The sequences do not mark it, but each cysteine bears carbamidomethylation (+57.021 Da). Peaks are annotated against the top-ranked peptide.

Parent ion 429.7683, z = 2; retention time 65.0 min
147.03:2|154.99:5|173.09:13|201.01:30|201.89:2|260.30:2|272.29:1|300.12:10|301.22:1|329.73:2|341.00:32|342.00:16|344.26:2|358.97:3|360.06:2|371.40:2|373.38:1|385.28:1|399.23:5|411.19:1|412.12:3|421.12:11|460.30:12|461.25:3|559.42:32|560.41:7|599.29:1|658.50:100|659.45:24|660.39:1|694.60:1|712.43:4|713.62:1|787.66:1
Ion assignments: [(147.03, "y1 +K"), (460.30, "y4 +SLI"), (559.42, "y5 +V"), (658.50, "y6 +V"), (201.01, "b2 +AE"), (300.12, "b3 +V"), (399.23, "b4 +V"), (712.43, "b7 +SLI"), (173.09, "a2"), (461.25, "y4 M+1"), (560.41, "y5 M+1"), (659.45, "y6 M+1"), (713.62, "b7 M+1")]
Match: AEVVSLIK (prob. 99%)
Mass error: -0.2 ppm; Intensity explained: 73%; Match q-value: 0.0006; Protein match: GTP cyclohydrolase 1 (folE, A0A7V9Z6M0)

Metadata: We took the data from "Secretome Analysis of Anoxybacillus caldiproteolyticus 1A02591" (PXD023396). The sample was taken from Thermaerobacillus caldiproteolyticus. Sample conditions: strain: 1A02591; material: culture supernatant (secretome); medium: casein medium (0.3% casein, 0.2% yeast extract, artificial seawater, pH 7.5); time: 12 h growth at 55°C; extract: TCA/acetone precipitated proteins, trypsin digest; genome: JAEILW000000000. Cleaved with trypsin. MS2 spectra: CID, acquired on LTQ Orbitrap Elite. MS2 resolution: low (0.5 m/z tolerance).